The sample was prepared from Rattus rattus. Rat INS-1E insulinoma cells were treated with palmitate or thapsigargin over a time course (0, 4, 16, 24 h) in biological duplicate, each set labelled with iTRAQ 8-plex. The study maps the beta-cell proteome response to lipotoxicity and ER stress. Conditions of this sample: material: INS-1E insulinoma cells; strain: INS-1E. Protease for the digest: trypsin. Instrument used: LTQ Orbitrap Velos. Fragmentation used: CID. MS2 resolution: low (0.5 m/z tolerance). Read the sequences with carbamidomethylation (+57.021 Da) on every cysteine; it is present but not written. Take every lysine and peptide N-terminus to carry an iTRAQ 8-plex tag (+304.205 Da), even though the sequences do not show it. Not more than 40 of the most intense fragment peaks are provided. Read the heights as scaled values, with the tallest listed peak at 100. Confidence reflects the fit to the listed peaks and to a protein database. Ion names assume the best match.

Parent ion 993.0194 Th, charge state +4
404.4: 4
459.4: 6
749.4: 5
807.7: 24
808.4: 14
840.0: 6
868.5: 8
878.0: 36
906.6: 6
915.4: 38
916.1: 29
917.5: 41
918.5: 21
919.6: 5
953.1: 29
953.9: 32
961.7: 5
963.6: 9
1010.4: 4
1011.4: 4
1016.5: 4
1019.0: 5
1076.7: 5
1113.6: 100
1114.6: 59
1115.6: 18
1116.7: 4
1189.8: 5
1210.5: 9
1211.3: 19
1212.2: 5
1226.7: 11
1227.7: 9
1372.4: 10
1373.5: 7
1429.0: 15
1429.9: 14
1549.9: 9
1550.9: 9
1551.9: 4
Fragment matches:
| m/z | ion |
|---|---|
| 404.4 | b1+ |
| 459.4 | y8++ |
| 749.4 | y6+ |
| 807.7 | b19+++ |
| 840.0 | b20+++ |
| 915.4 | b22+++ |
| 917.5 | y8+ |
| 918.5 | y8+ M+1 |
| 953.1 | b23+++ |
| 963.6 | b7+ |
| 1016.5 | y9+ |
| 1076.7 | b8+ |
| 1113.6 | y10+ |
| 1114.6 | y10+ M+1 |
| 1189.8 | b9+ |
| 1210.5 | b19++ |
| 1226.7 | y11+ |
| 1227.7 | y11+ M+1 |
| 1372.4 | b22++ |
| 1429.0 | b23++ |
| 1549.9 | y14+ |
| 1550.9 | y14+ M+1 |
Candidates:
1. VSQAASDLLAYCEAHVREDPLIIPVPASENPFR (0.90)
PTMs: only the fixed ones | Precursor error: +1.9 ppm | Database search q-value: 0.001 | Measured neutral mass: 3968.048 Da | Residues the ladder does not order: S2-D7, A10-D19, P26-A27, S28-R33